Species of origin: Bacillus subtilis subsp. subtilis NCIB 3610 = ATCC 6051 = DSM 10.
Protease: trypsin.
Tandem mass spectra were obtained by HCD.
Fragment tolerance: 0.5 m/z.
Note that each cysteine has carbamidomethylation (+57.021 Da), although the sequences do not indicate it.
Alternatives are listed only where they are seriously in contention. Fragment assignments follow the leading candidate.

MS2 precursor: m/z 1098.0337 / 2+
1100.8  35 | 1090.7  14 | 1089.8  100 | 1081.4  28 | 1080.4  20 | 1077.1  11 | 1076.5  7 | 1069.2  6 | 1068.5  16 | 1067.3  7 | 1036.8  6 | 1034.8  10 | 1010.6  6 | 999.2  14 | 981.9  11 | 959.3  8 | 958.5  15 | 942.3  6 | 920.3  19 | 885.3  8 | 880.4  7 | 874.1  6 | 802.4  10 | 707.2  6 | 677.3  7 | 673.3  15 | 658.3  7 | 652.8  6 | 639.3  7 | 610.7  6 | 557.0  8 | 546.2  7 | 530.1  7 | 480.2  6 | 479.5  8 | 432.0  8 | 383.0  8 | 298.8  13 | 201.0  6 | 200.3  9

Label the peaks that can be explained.
y3 at 432.0, y5 at 673.3, y6 at 802.4, y7 at 958.5, y9^2 at 610.7, b2 at 200.3, b3 at 298.8, b5 at 557.0, b6 at 658.3, precursor-NH3^2 at 1089.8, y7 M+1 at 959.3

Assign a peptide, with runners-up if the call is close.
* AQVEETTSEFDREKLQER - secure, 99%

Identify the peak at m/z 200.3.
At m/z 200.3 the ion is b2, which denotes the first 2 residues (AQ), charge 1+.

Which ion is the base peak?
The peak at m/z 1089.8 is the ion precursor-NH3^2, which here means the whole peptide after loss of ammonia.